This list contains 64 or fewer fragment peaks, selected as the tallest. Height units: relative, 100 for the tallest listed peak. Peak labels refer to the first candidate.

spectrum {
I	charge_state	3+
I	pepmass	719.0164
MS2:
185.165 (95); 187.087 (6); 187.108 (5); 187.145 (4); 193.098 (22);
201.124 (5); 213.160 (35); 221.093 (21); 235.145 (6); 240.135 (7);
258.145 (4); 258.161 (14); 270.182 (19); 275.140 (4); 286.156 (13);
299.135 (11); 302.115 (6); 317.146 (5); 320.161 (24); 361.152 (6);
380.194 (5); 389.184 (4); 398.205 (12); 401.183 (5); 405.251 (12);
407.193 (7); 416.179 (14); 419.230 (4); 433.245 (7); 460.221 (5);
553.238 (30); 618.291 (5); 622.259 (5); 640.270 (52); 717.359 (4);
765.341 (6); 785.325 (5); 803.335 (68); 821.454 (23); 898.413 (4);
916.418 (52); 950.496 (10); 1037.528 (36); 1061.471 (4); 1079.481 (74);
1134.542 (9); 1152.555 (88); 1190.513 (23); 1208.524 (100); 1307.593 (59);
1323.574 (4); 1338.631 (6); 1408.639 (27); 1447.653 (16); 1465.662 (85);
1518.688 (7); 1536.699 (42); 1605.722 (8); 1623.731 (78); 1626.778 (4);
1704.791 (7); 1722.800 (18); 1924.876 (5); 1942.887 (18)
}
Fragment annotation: 1208.524 y10, 185.165 a2, 1465.662 y13, 1623.731 y15, 1079.481 y9, 803.335 y7, 1307.593 y11, 916.418 y8, 640.270 y6, 1536.699 y14, 213.160 b2, 553.238 y5, 1408.639 y12, 320.161 int VGY, 1190.513 y10-H2O, 193.098 int GY-CO, 221.093 int GY, 270.182 b3, 1722.800 y16, 1942.887 y18, 1447.653 y13-H2O, 416.179 y4, 405.251 a4, 1605.722 y15-H2O, 433.245 b4, 240.135 int VSA-H2O, 407.193 int GYVS, 1518.688 y14-H2O, 1704.791 y16-H2O, 1924.876 y18-H2O, 317.146 int SAGT, 785.325 y7-H2O, 622.259 y6-H2O, 187.108 y2-NH3, 201.124 int TV, 1061.471 y9-H2O, 258.145 int VSA, 898.413 y8-H2O, 419.230 int VGYV
Match: LVGYVSAGTVEYLYSHD[Dehydrated]DGK (confidence 45%); LVGYVSAGTVEYLYSHDD[Dehydrated]GK (confidence 45%)
Source protein: Acetyl-CoA carboxylase (ACC1, Q00955); Species: Saccharomyces cerevisiae

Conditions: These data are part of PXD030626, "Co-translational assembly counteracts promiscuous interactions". Species: Saccharomyces cerevisiae. The sample: material: affinity pull-down eluate. The protein sample was treated with trypsin for digestion. Data acquired on Orbitrap Fusion Lumos. Fragment m/z values are singly charged equivalents where a charge could be assigned, and as recorded otherwise.